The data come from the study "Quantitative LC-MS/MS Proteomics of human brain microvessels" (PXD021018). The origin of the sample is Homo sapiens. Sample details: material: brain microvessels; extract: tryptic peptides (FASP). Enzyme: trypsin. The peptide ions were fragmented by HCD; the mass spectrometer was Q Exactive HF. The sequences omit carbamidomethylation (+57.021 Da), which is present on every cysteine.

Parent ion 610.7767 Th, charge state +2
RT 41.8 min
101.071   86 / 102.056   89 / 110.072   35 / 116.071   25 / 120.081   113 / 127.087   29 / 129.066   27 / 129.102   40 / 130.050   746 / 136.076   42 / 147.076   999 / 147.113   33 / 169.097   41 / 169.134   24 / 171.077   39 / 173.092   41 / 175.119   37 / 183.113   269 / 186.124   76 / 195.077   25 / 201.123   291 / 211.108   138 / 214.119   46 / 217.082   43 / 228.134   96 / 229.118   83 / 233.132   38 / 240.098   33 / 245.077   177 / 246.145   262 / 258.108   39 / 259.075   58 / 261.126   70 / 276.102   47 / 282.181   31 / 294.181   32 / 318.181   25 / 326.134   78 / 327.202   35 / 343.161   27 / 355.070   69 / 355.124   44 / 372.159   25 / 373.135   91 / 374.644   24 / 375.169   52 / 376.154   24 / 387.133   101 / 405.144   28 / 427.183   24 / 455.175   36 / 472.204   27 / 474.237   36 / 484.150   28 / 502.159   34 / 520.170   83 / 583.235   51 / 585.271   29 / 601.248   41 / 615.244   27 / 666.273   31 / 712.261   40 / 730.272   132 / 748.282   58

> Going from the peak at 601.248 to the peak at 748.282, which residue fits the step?
gap=147.034; residue=methionine (M) with oxidation; residue mass=147.035

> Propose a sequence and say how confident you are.
EVDEQM[Oxidation]LNVQ - 99%

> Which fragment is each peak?
y1 147.08; y1-NH3 130.05; a2 201.12; y2 246.15; internal-DE 245.08; b2-H2O 211.11; b6-H2O 730.27; internal-EQM[Oxidation]-H2O 387.13; y2-H2O 228.13; internal-DEQ 373.14; a1 102.06; Imm-Q 101.07; internal-DEQM[Oxidation] 520.17; b2 229.12; b3-H2O 326.13; internal-NV-CO 186.12; internal-M[Oxidation]L 261.13; b6 748.28; internal-M[Oxidation]LN 375.17; b5-H2O 583.24; internal-QM[Oxidation] 276.10; internal-NV 214.12; internal-DEQ-H2O 355.12; internal-DE-CO 217.08; b5 601.25; internal-EQ 258.11; internal-M[Oxidation]L-CO 233.13; b4-H2O 455.18; internal-M[Oxidation]LNV 474.24; internal-LNV 327.20; internal-EQ-H2O 240.10; internal-EQM[Oxidation] 405.14; y1-H2O 129.07; y3-NH3 343.16; internal-VDEQ 472.20